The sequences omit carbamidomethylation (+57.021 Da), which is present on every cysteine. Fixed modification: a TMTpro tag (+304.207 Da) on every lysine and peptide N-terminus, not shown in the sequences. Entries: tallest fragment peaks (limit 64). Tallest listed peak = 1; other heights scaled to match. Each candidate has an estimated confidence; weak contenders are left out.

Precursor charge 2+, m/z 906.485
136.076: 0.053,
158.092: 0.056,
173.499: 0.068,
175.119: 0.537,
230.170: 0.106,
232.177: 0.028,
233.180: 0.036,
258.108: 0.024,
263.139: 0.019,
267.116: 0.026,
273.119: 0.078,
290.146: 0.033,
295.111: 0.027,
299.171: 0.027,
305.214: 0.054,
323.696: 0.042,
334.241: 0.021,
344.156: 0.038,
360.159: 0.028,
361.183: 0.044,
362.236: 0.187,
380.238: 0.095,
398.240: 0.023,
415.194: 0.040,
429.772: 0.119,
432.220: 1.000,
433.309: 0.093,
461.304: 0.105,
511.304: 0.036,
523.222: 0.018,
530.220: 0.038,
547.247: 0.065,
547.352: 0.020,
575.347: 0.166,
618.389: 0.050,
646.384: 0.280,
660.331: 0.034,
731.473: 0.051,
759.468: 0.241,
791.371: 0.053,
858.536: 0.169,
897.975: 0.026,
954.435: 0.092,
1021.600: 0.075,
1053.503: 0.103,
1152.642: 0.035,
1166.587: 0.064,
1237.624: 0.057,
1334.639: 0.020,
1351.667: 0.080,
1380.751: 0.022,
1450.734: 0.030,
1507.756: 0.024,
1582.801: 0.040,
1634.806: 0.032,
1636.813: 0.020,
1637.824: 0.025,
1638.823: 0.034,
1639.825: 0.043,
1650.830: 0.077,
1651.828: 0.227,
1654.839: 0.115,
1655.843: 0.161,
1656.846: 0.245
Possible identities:
- GVNAIVYMIDAADR - confident
Modified residues: only the fixed ones | Share of listed intensity explained: 73% | Backbone bonds with an ion: 13 of 13 | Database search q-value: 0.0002 | Protein: ADP-ribosylation factor-like protein 8B (Arl8b, Q66HA6) | Protein's organism: Rattus norvegicus | Observed mass: 1810.955 Da
Identified fragments:
- 175.12: y(1)+ +R
- 290.15: y(2)+ +D
- 361.18: y(3)+ +A
- 432.22: y(4)+ +A
- 547.25: y(5)+ +D
- 660.33: y(6)+ +I
- 791.37: y(7)+ +M
- 954.44: y(8)+ +Y
- 1053.50: y(9)+ +V
- 1166.59: y(10)+ +I
- 1237.62: y(11)+ +A
- 1351.67: y(12)+ +N
- 1450.73: y(13)+ +V
- 362.24: b(1)+ +G
- 461.30: b(2)+ +V
- 575.35: b(3)+ +N
- 646.38: b(4)+ +A
- 759.47: b(5)+ +I
- 858.54: b(6)+ +V
- 1021.60: b(7)+ +Y
- 1152.64: b(8)+ +M
- 1380.75: b(10)+ +ID
- 158.09: y(1)-NH3+
- 273.12: y(2)-NH3+
- 344.16: y(3)-NH3+
- 415.19: y(4)-NH3+
- 530.22: y(5)-NH3+
- 1334.64: y(12)-NH3+
- 334.24: a(1)+
- 433.31: a(2)+
- 547.35: a(3)+
- 618.39: a(4)+
- 731.47: a(5)+
- 897.98: prec-NH3++
- 258.11: int DAA
- 263.14: int VY
- 267.12: int YM-CO
- 295.11: int YM
- 299.17: int NAI
- 360.16: int MID
- 398.24: int VNAI
- 523.22: int YMID
- 136.08: Imm-Y
- 305.21: tag ion

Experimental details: The material is from Rattus norvegicus. Sample conditions: material: whole brain. Enzyme: trypsin. The mass spectrometer used was Orbitrap Fusion, with HCD as the fragmentation method.